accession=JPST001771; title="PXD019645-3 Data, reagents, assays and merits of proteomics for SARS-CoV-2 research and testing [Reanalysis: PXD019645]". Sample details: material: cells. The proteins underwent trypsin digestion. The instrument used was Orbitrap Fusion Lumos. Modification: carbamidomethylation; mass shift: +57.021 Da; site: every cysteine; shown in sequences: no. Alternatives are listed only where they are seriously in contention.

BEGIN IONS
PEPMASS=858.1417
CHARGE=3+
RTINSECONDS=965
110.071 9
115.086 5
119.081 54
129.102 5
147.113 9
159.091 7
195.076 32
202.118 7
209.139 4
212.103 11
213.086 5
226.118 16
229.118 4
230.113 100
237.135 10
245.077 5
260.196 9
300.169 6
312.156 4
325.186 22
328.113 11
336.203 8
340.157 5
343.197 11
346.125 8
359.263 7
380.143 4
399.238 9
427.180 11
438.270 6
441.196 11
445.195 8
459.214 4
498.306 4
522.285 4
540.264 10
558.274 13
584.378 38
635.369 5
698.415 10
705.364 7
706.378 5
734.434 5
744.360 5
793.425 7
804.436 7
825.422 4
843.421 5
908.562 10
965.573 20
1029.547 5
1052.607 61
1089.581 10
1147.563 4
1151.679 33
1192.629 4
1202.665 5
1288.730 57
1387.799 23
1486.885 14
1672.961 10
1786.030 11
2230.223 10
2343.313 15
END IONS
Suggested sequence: TQLDETVLWVVHVSGPINPQVLK [0.50]; else TQLDETVLWVVHVSGPLNPQVLK [0.50]
Precursor neutral mass: 2571.403 Da
What each peak is for the leading candidate: imm H 110.071, y1-H2O 129.102, y1 147.113, imm W 159.091, a2 202.118, int VH-CO 209.139, b2-H2O 212.103, b2-NH3 213.086, int PQ 226.118, int LD 229.118, b2 230.113, int VH 237.135, int DE 245.077, y2 260.196, int LW 300.169, b3-H2O 325.186, int DET-H2O 328.113, int VVH 336.203, b3 343.197, int DET 346.125, y3 359.263, int VLW 399.238, int PQVL 438.270, b4-NH3 441.196, int DETV 445.195, int VLWV 498.306, int WVVH 522.285, y5 584.378, y6 698.415, b14 2+ 804.436, y8 908.562, y9 965.573, y10 1052.607, y11 1151.679, y12 1288.730, y13 1387.799, y14 1486.885, y15 1672.961, y16 1786.030, y20 2230.223, y21 2343.313